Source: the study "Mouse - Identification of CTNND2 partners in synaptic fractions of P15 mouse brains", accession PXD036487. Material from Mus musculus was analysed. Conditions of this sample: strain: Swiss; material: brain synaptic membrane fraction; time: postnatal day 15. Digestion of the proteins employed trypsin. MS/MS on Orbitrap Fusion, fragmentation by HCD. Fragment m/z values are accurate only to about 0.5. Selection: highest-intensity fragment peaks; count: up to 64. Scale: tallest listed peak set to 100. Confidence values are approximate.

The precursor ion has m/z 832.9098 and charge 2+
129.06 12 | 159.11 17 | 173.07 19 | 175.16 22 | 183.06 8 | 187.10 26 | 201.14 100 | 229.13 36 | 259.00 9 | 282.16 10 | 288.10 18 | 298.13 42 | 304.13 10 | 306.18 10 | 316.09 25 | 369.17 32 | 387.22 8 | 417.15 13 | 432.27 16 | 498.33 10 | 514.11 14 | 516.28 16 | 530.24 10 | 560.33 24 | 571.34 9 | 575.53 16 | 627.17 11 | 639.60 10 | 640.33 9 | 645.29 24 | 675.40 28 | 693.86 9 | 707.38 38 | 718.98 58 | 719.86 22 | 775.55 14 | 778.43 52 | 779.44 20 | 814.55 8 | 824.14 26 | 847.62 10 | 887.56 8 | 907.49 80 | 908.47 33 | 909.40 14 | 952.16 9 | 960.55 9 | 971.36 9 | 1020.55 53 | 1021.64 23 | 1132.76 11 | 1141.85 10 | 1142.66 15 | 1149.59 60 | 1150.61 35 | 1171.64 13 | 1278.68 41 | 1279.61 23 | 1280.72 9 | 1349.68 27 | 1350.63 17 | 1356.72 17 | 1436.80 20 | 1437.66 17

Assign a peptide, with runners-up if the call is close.
- DLSAEELEAFQKER (prob. 0.99)

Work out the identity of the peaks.
175.16,y1+
201.14,a2+
229.13,b2+
288.10,a3+
298.13,b3-H2O+
304.13,y2+
316.09,b3+
369.17,b4-H2O+
387.22,b4+
432.27,y3+
498.33,b5-H2O+
516.28,b5+
560.33,y4+
575.53,y9++
627.17,b6-H2O+
645.29,b6+
675.40,y11++
707.38,y5+
718.98,y12++
775.55,y13++
778.43,y6+
779.44,y6+ isotope
824.14,parent-H2O++
907.49,y7+
908.47,y7+ isotope
1020.55,y8+
1021.64,y8+ isotope
1149.59,y9+
1150.61,y9+ isotope
1278.68,y10+
1279.61,y10+ isotope
1349.68,y11+
1350.63,y11+ isotope
1436.80,y12+
1437.66,y12+ isotope

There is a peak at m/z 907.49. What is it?
The peak at m/z 907.49 belongs to y7+, i.e. the last 7 residues (EAFQKER), charge 1+.